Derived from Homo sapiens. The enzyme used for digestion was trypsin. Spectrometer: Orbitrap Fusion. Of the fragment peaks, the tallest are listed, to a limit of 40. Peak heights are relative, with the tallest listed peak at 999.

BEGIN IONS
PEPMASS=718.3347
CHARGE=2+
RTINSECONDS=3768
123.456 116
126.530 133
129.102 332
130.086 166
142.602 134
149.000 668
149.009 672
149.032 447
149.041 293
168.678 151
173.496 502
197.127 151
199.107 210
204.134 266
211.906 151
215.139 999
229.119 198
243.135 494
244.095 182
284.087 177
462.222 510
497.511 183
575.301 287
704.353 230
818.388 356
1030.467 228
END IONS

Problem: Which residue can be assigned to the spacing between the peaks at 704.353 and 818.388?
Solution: Gap of 114.035 observed, consistent with residue mass 114.043 for asparagine (N).

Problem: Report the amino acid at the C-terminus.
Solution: Lysine [K].

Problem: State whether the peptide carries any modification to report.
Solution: Yes, the peptide carries oxidation on M5.

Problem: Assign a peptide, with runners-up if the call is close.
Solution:
1) EIVEM(+15.99)NEIEEGK	confident

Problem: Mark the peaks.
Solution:
m/z 204.134: y2
m/z 462.222: y4
m/z 575.301: y5
m/z 704.353: y6
m/z 818.388: y7
m/z 243.135: b2
m/z 129.102: y1-H2O
m/z 130.086: y1-NH3
m/z 1030.467: y9-CH4SO
m/z 215.139: a2
m/z 229.119: VE internal
m/z 244.095: NE internal

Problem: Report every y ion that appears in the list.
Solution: y2, y4, y5, y6 and y7.

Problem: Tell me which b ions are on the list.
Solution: b2.

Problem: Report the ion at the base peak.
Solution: m/z: 215.139 | Ion: a2 | Description: the first 2 residues (EI), charge 1+, minus CO

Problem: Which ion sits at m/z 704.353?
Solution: What appears at m/z 704.353 is y6, namely the last 6 residues (EIEEGK), charge 1+.